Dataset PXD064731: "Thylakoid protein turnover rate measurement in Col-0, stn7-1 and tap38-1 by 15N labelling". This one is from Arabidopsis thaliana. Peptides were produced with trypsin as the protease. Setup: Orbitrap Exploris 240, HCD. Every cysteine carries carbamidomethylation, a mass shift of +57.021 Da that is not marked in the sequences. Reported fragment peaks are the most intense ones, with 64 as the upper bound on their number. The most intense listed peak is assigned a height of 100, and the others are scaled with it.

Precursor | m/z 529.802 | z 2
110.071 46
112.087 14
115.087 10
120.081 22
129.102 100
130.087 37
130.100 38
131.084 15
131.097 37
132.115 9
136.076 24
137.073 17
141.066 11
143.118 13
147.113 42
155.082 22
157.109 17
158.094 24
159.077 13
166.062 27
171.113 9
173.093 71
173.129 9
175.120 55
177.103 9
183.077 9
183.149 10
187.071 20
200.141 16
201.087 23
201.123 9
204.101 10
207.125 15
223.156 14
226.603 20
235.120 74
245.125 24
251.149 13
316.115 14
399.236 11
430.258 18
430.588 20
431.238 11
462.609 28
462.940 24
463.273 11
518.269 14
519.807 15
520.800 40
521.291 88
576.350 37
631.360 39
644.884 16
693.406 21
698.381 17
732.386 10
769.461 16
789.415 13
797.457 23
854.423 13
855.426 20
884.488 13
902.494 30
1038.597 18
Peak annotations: 521.291 precursor-NH3++ | 175.120 y1 | 520.800 precursor-H2O++ | 902.494 y8 | 158.094 y1-NH3 | 245.125 y2-NH3 | 797.457 b7 | 157.109 y1-H2O | 698.381 b6 | 769.461 a7 | 112.087 immonium R-NH3 | 789.415 y7 | 884.488 b8 | 399.236 b3
Proposed peptide: RLEELGVSR
Est. probability: 99%
Molecular formula: C44H79N15O15
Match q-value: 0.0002
Precursor neutral mass: 1057.589 Da
Residues the ladder does not order: E4-G6